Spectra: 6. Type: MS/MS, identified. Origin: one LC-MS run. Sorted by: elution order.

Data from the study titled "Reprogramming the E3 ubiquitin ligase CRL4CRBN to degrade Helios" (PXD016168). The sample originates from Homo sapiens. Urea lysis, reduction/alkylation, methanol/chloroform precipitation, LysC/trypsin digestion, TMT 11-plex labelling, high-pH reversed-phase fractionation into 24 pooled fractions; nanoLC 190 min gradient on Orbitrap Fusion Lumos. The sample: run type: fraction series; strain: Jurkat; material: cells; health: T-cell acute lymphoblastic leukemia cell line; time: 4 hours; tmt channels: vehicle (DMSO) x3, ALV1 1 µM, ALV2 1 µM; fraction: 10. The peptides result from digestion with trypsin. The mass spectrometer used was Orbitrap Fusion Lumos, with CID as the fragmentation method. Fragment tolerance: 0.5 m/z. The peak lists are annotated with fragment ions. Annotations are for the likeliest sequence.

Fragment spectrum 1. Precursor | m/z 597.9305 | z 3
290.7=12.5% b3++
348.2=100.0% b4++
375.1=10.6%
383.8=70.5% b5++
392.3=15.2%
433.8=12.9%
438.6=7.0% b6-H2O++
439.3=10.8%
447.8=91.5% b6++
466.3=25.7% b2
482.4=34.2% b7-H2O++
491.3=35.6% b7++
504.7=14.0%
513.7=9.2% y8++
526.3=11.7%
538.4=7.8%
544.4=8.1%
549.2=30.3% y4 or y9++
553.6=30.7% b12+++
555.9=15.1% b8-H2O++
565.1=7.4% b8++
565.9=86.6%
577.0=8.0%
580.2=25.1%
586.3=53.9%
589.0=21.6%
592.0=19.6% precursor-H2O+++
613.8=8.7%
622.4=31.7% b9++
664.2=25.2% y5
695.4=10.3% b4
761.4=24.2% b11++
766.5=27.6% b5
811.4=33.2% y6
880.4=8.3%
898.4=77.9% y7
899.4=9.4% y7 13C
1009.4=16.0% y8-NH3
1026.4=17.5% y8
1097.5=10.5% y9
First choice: [+229.1629]-VHNDAQSFDYDHD 0.99

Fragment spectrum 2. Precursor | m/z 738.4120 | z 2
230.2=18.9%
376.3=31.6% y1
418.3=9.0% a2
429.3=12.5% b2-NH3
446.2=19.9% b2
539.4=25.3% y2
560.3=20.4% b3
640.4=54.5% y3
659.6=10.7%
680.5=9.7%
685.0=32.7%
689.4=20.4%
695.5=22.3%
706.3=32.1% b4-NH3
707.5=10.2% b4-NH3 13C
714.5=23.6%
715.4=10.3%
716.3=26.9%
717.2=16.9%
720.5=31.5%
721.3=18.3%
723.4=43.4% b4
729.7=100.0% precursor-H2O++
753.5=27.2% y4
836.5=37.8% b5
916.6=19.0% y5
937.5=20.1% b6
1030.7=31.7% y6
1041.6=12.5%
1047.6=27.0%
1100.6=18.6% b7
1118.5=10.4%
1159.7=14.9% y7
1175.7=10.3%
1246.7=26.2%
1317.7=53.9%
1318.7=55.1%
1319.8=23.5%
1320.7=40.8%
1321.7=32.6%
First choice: [+229.1629]-SENYITYK[+229.1629] 0.99

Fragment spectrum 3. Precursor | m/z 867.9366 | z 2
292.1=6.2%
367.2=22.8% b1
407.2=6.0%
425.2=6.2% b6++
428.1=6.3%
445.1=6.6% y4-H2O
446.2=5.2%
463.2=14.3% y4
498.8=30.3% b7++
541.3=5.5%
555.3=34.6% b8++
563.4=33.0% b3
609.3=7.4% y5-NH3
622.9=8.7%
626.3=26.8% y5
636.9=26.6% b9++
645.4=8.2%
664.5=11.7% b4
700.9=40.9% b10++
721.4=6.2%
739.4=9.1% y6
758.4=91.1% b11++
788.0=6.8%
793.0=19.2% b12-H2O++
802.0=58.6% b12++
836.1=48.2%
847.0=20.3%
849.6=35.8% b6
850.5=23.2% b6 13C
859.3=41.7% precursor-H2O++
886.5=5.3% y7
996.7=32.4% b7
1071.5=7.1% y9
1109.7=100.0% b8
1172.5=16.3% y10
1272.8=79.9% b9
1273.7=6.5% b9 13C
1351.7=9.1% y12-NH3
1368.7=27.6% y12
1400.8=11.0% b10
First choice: [+229.1629]-HPVTGQFLYQDSN 0.99

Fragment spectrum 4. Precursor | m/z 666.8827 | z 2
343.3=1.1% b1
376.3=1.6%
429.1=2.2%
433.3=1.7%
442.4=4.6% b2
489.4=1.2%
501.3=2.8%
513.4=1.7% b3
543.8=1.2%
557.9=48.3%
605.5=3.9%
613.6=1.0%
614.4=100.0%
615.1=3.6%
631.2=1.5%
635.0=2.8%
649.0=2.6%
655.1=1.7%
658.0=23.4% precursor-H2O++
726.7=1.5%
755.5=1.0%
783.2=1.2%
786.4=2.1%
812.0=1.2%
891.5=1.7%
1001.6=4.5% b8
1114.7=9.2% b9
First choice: [+229.1629]-LVAGSTDQLLS 0.99

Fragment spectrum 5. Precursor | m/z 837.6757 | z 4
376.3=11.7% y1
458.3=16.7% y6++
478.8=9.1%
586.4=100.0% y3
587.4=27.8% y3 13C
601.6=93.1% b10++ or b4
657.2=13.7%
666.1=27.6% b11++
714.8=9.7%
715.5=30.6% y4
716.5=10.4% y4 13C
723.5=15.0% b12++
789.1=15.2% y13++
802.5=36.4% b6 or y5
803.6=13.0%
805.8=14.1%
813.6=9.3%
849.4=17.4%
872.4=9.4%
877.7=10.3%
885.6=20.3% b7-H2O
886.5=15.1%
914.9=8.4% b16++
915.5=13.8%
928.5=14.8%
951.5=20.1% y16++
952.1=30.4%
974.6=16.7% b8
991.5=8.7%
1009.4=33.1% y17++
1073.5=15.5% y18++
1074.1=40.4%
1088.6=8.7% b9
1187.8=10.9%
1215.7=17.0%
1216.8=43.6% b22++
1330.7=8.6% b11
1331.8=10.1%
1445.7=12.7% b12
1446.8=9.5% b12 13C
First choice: [+229.1629]-GINSNSTANLEDPEVGDAESMAISEPIK[+229.1629] with an M+1 precursor 0.90

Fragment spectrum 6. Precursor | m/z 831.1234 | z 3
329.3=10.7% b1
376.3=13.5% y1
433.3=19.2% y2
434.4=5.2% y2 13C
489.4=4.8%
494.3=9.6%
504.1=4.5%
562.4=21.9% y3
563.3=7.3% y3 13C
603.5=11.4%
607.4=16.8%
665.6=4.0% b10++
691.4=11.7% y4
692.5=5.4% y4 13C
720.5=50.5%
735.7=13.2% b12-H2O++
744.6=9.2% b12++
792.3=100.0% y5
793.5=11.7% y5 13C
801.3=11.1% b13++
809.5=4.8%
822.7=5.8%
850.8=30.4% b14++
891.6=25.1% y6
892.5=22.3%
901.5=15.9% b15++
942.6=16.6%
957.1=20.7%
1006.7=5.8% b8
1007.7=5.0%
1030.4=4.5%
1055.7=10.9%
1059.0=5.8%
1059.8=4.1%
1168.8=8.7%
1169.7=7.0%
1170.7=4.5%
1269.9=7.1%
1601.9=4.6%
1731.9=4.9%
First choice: [+229.1629]-VPPN[+0.9840]GLVVYC[+57.0215]GTIVTEEGK[+229.1629] 0.85